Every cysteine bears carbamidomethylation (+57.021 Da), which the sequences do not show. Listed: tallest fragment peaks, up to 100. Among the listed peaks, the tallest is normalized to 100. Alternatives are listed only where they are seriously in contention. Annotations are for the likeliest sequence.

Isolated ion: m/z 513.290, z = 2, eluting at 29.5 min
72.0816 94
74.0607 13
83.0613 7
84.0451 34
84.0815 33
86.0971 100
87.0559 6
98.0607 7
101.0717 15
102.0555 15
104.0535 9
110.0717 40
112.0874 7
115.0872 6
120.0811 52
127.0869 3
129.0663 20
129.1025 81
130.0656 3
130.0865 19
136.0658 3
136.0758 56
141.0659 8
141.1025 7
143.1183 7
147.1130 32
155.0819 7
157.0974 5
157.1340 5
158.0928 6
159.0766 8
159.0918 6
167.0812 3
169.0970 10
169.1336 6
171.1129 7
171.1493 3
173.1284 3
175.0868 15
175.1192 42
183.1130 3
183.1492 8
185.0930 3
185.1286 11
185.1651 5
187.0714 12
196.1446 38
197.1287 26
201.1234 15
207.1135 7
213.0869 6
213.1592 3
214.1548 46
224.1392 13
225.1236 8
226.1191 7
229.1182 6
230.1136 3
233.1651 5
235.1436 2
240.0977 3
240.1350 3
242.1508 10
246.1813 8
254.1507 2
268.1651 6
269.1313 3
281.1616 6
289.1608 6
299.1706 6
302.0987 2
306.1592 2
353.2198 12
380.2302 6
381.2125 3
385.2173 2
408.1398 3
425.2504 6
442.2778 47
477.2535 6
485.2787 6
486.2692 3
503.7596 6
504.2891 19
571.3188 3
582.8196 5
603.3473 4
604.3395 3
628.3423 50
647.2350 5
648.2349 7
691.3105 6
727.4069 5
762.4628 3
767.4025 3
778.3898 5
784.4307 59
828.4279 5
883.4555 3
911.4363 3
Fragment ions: 175.1192 y1, 442.2778 y4, 571.3188 y5, 628.3423 y6, 727.4069 y7, 784.4307 y8, 242.1508 b2, 299.1706 b3, 158.0928 y1-NH3, 425.2504 y4-NH3, 306.1592 y6-NH3(2+), 767.4025 y8-NH3, 224.1392 b2-H2O, 225.1236 b2-NH3, 281.1616 b3-H2O, 380.2302 b4-H2O, 381.2125 b4-NH3, 101.0717 a1, 214.1548 a2, 504.2891 prec-H2O(2+), 129.1025 internal-GV-CO, 141.1025 internal-PA-CO, 143.1183 internal-IG-CO, 157.0974 internal-GV, 159.0766 internal-GE-CO, 169.0970 internal-PA, 171.1129 internal-IG, 187.0714 internal-GE, 268.1651 internal-PAV, 72.0816 immonium V, 84.0451 immonium E-H2O, 86.0971 immonium L/I, 102.0555 immonium E, 112.0874 immonium R-NH3
Possible identities:
* QIGVGEPAVR, very strong
Modifications: none
Calculated monoisotopic mass: 1024.5665 Da
Intensity explained: 54%
Bonds covered: 6 of 9
Protein: Cyclic nucleotide-binding domain protein (MXAN_2702, Q1D8V4)
Protein positions: 164-173
Taxon: Myxococcus xanthus
Residues whose order the peaks leave open: Q1-I2, P7-V9

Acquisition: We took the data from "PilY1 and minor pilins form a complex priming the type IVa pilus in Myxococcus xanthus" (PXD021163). The sample was prepared from Myxococcus xanthus DK 1622. Experimental condition: strain: DK1622 derivative. The proteins underwent trypsin digestion. The mass spectrometer was Q Exactive.